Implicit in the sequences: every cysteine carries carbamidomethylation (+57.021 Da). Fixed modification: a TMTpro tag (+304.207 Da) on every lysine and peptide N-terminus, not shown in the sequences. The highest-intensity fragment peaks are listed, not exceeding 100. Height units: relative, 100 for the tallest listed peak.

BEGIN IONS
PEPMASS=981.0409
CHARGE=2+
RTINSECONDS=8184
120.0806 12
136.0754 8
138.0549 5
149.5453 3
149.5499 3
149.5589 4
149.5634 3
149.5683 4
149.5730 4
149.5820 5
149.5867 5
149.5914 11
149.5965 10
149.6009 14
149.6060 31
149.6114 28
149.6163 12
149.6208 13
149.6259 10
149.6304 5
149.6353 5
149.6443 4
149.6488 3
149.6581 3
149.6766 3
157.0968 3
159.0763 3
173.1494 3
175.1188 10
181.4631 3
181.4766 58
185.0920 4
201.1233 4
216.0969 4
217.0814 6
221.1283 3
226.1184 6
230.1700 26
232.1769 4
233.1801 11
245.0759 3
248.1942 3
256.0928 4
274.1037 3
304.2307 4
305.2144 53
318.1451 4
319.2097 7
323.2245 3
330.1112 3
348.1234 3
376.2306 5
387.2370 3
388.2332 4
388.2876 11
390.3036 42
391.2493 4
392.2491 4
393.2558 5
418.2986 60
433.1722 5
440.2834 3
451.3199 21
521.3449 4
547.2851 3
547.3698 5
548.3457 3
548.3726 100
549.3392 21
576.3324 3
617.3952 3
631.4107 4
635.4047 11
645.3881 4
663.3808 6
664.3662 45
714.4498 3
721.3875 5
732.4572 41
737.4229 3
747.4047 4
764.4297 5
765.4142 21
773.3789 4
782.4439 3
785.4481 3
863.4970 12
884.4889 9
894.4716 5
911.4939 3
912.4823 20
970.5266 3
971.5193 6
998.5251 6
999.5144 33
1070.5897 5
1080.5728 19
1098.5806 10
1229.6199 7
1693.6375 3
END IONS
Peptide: IMN(deam)TFSVMPSPK (almost certain, 99%)
Molecular formula: C76[13C]14H147N15[15N]4O24S2; Calculated mass: 1960.0659 Da; Mass error: +0.7 ppm; Share of listed intensity explained: 56%; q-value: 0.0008; Observed mass: 1960.067 Da
Matched peaks: 120.0806 -> Imm-F, 157.0968 -> internal-PS-CO, 185.0920 -> internal-PS, 217.0814 -> internal-N(deam)T, 305.2144 -> tag ion, 330.1112 -> internal-MN(deam)T-H2O, 348.1234 -> internal-MN(deam)T, 390.3036 -> a1, 418.2986 -> b1, 451.3199 -> y1, 521.3449 -> a2, 548.3726 -> y2, 549.3392 -> b2, 617.3952 -> y3-H2O, 635.4047 -> y3, 664.3662 -> b3, 714.4498 -> y4-H2O, 732.4572 -> y4, 737.4229 -> a4, 747.4047 -> b4-H2O, 765.4142 -> b4, 863.4970 -> y5, 884.4889 -> a5, 894.4716 -> b5-H2O, 912.4823 -> b5, 971.5193 -> a6, 999.5144 -> b6, 1070.5897 -> a7, 1080.5728 -> b7-H2O, 1098.5806 -> b7, 1229.6199 -> b8

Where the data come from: Organisms in this study: Homo sapiens and Mus musculus. Proteins were cut into peptides with trypsin. Spectra were recorded on Orbitrap Eclipse using HCD fragmentation.